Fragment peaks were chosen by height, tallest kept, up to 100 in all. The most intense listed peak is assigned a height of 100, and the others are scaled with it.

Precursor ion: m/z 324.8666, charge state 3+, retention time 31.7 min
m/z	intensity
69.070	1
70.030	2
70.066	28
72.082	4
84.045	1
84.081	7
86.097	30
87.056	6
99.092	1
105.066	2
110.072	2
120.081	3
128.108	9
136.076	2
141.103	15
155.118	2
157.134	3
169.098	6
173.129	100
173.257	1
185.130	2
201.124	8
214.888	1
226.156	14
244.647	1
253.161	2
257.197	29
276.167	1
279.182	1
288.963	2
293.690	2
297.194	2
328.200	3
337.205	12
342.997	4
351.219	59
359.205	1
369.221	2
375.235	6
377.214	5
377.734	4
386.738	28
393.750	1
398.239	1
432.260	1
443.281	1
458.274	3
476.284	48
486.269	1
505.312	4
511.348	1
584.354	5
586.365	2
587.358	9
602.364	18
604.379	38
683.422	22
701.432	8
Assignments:
375.235: y3 +TRV
476.284: y4 +T
604.379: y5 +K
701.432: y6 +P
351.219: y6^2
386.738: y7^2 +A
443.281: y8^2 +I
201.124: b2 +SI
458.274: y4-18
586.365: y5-18
587.358: y5-17
293.690: y5-18^2
683.422: y6-18
377.734: y7-18^2
173.129: a2
141.103: internal-AP-28
157.134: internal-IA-28
169.098: internal-AP
185.130: internal-IA
226.156: internal-PK
297.194: internal-APK
359.205: internal-TTR
398.239: internal-APKT
584.354: internal-PKTTR
70.066: immonium P
72.082: immonium V
84.081: immonium K-17
86.097: immonium L/I
Shortlist:
1. SIAPKTTRV - 99%
Molecular formula: C42H77N13O13; Monoisotopic mass: 971.5764 Da; Error: +1.6 ppm; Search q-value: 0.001; Species: Homo sapiens; Residues the ladder does not order: T7-V9

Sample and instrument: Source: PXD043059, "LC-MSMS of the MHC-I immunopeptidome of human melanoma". The sample analysed here came from Homo sapiens. Sample details: extract: MHC class I immunoprecipitated peptides. A protease was not used on the sample before the peptides were measured. The measurements were made on orbitrap.